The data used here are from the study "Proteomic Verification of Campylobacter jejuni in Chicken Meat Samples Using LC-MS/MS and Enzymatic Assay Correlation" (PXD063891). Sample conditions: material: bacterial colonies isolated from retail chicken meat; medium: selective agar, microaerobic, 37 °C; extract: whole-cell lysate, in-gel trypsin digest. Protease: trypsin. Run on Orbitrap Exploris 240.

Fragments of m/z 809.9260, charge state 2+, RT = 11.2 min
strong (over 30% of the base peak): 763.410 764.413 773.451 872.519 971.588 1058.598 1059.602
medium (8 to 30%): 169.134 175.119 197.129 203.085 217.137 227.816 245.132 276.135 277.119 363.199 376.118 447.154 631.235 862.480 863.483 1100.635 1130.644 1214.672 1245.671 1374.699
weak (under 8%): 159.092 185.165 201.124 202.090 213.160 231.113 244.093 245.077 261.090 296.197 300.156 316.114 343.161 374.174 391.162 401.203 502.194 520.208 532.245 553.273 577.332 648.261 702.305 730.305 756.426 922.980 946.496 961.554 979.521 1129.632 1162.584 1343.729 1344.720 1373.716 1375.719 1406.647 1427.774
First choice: GAFENEVVPVTISTR [secure]
PTMs: none
Formula: C71H115N19O24
Calculated mass: 1617.8362 Da
Mass error: +0.7 ppm
Explained intensity: 37%
Bonds covered: 9 of 14
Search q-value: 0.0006
Precursor neutral mass: 1617.837 Da
Stretches of unproven order: G1-F3, P9-V10, T11-I12, S13-T14
Peak assignments: y1 at 175.119, y3 at 363.199, y5 at 577.332, y7 at 773.451, y8 at 872.519, y9 at 971.588, y10 at 1100.635, y11 at 1214.672, y12 at 1343.729, b3 at 276.135, b6 at 648.261, y7-NH3 at 756.426, b5-NH3 at 502.194, b6-NH3 at 631.235, b7-NH3 at 730.305, int(VVP) at 296.197, int(NEV) at 343.161, int(FEN) at 391.162